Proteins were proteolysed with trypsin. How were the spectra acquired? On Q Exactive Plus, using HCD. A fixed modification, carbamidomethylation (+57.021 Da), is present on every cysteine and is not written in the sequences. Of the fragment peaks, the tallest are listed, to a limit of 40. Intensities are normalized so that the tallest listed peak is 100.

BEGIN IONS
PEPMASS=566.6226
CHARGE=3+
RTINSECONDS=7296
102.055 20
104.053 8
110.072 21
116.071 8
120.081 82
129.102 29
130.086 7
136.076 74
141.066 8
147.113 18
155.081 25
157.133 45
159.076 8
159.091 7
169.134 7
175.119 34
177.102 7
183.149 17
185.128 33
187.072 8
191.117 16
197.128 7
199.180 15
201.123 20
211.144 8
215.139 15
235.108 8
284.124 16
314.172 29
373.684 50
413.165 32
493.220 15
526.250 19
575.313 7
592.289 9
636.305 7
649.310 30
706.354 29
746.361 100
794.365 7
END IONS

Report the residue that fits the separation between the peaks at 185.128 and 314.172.
The gap amounts to 129.044; the matching residue is glutamate (E) at residue mass 129.043.

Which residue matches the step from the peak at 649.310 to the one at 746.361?
The spacing of 97.051 matches proline (P), whose residue mass is 97.053.

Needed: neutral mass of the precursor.
1696.846 Da, calculated as (m/z − 1.00728) × 3.

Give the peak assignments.
y1 +R at 175.119; y4 +CSA at 493.220; y5 +V at 592.289; y6 +G at 649.310; y7 +P at 746.361; y7++ at 373.684; y12++ at 636.305; b2 +AL at 185.128; b3 +E at 314.172; a2 at 157.133; internal PGE at 284.124; internal PGEE at 413.165; internal PGEEL at 526.250; imm E at 102.055

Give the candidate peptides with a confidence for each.
  ALEIPGEELPGVCSAR, 99%

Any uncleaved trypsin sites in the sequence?
Count: 0.

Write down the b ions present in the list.
b2 and b3.

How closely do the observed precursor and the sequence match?
Calculation gives m/z 566.6224, hence an error of +0.3 ppm.

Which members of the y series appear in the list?
y1, y4, y5, y6, y7 and y12.